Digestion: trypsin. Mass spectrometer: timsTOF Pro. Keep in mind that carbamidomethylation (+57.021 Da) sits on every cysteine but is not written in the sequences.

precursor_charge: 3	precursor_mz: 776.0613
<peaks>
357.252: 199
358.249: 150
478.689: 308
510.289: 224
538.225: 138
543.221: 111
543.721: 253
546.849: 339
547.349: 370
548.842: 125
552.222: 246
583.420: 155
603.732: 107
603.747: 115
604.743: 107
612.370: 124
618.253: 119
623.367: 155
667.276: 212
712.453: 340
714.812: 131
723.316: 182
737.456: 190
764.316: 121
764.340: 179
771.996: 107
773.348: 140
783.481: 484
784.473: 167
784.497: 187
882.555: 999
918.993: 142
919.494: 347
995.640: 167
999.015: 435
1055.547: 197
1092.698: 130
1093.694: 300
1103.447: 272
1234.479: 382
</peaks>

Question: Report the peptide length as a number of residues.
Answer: It contains 21 residues.

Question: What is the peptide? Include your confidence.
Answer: SEICGANHSFMPIVAELIPLK
Match confidence: secure

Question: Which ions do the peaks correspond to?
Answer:
y(3) +PLK	357.252
y(5) +LI	583.420
y(6) +E	712.453
y(7) +A	783.481
y(8) +V	882.555
y(9) +I	995.640
y(10) +P	1092.698
y(10)(2+)	546.849
y(11)(2+) +M	612.370
y(17)(2+)	918.993
y(18)(2+) +C	999.015
y(19)(2+) +I	1055.547
b(6)	618.253
b(9)(2+) +NHS	478.689
b(10) +F	1103.447
b(10)(2+)	552.222
b(11) +M	1234.479
b(10)-H2O(2+)	543.221
b(10)-NH3(2+)	543.721
internal-PIVAE	510.289
internal-PIVAEL	623.367
y(10)(2+) 13C	547.349